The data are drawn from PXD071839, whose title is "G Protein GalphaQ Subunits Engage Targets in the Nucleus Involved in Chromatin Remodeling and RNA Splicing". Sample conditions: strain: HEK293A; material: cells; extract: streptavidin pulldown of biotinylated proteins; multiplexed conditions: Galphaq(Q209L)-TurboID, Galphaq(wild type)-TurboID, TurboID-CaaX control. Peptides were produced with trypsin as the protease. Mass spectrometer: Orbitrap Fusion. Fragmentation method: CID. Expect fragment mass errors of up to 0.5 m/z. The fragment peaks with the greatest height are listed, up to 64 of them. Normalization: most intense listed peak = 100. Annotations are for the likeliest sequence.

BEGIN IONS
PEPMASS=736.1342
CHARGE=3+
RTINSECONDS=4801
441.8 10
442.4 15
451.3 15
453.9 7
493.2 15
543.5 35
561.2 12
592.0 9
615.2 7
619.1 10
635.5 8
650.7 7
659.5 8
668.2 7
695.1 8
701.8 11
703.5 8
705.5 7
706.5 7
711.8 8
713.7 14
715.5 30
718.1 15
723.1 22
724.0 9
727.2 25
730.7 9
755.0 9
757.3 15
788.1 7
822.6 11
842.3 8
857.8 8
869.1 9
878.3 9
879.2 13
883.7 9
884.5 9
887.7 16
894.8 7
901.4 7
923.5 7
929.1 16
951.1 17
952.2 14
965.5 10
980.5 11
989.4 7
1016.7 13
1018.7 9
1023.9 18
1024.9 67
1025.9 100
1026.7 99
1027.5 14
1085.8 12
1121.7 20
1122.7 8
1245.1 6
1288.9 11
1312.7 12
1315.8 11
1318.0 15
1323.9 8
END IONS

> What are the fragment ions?
451.3 -> y1 +K(+304.21); 883.7 -> y2 +K(+304.21); 442.4 -> y2^2; 1085.8 -> y4 +SD; 543.5 -> y4^2; 650.7 -> y6^2 +VD; 1121.7 -> b5; 1323.9 -> b7 +SD; 1122.7 -> b5+i

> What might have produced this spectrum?
(+304.21)-K(+304.21)AVVDSDK(+304.21)K(+304.21) (confidence 85%)

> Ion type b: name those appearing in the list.
b5 and b7.